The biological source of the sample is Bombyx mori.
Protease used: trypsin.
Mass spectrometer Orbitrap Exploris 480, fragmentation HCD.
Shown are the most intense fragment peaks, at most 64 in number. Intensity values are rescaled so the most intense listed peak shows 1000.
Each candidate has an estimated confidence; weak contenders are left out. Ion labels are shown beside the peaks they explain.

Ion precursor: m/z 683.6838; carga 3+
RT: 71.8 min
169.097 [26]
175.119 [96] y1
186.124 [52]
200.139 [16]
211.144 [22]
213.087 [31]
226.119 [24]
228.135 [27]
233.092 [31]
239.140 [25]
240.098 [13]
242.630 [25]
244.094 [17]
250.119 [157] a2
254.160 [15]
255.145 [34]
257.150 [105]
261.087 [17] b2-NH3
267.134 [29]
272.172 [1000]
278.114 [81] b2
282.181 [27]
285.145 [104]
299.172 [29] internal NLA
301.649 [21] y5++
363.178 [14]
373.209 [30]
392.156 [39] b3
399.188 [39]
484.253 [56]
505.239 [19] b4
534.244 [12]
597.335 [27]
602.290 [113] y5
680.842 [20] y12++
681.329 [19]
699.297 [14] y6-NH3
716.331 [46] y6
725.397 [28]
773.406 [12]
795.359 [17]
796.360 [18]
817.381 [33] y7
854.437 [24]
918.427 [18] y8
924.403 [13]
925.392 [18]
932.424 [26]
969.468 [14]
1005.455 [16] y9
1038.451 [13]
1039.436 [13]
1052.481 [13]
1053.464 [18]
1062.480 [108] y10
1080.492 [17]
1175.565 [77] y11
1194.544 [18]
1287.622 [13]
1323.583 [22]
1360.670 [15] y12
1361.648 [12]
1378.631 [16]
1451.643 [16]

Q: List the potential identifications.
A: NYNLALK(cam)LGSTTNPSNER
Probability: 90%

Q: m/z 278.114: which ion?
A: Assignment for m/z 278.114: b2, i.e. the first 2 residues (NY), charge 1+.

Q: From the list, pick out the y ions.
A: y1, y5, y6, y7, y8, y9, y10, y11 and y12.

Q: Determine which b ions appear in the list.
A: b2, b3 and b4.

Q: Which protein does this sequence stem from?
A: Low molecular mass lipoprotein PBMHPC-23 (P09338), residues 119 to 136; it is shared, with other genes numbering 5.